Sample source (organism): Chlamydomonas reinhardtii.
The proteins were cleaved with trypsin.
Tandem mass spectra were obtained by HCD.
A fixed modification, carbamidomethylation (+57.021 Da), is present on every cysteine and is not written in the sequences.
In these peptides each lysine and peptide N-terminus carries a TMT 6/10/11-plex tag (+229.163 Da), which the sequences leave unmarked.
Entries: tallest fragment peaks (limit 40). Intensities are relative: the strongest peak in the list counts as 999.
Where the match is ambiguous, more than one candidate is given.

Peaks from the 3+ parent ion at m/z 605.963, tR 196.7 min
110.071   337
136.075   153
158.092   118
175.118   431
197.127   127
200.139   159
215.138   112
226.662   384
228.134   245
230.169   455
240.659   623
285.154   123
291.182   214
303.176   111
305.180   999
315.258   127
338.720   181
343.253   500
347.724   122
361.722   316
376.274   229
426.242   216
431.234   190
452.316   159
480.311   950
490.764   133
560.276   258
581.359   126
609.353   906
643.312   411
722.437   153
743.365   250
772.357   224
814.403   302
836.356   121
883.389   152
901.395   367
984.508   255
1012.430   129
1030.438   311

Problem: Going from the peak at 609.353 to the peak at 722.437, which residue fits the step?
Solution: The spacing comes out at 113.084. That corresponds to leucine or isoleucine (L/I), residue mass 113.084.

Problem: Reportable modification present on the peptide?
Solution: Yes, report oxidation on M8.

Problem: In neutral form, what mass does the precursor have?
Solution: 1814.867 Da; that is (m/z − 1.00728) times 3.

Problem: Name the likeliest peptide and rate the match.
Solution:
1. LHELEEEM(ox)EQQR | 99%

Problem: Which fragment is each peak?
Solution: 110.071 = Imm-H, 158.092 = y1-NH3, 175.118 = y1, 230.169 = intact tag, 240.659 = b2(2+), 303.176 = y2, 305.180 = b3(2+), 315.258 = a1, 343.253 = b1, 361.722 = b4(2+), 426.242 = b5(2+), 431.234 = y3, 452.316 = a2, 480.311 = b2, 490.764 = b6(2+), 560.276 = y4, 581.359 = a3, 609.353 = b3, 643.312 = y5-CH4SO, 722.437 = b4, 772.357 = y6-CH4SO, 836.356 = y6, 901.395 = y7-CH4SO, 1030.438 = y8-CH4SO

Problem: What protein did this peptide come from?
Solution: Uncharacterized protein (CHLRE_17g700200v5, A0A2K3CNV7), residues 120 to 131.